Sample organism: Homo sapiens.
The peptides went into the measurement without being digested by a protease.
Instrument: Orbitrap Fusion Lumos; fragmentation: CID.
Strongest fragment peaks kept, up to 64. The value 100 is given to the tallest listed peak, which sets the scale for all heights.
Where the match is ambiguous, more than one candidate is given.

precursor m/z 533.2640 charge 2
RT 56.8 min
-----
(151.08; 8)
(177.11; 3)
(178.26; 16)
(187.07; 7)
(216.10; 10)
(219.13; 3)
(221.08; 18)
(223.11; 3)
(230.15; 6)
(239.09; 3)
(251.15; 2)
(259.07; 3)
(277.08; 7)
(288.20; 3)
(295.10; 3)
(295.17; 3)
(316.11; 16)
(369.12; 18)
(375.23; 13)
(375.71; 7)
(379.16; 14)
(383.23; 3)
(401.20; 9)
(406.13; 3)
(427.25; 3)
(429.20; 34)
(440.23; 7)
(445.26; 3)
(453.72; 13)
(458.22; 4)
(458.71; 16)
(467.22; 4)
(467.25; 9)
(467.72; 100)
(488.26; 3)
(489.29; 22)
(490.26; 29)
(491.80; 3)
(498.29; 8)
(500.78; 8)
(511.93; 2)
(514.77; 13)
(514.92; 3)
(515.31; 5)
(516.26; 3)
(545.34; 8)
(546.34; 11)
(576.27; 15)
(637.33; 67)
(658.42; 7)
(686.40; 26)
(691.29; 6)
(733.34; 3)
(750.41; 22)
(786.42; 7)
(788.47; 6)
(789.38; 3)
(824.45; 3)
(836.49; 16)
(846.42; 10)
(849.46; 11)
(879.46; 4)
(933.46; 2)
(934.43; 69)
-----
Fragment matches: b2 187.07, y2 288.20, b3 316.11, y3 375.23, y6++ 375.71, a4 401.20, b4 429.20, y7++ 440.23, b8-H2O++ 458.71, b8++ 467.72, y4 490.26, b5 576.27, y5 637.33, b6 691.29, y6 750.41, y7 879.46, b8 934.43
Possible peptides:
  GEEIFDSRI, probability 99%
Modifications: none; Matched intensity: 56%; Cleavages seen: 7 of 8; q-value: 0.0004; Protein's organism: Homo sapiens; Observed mass: 1064.513 Da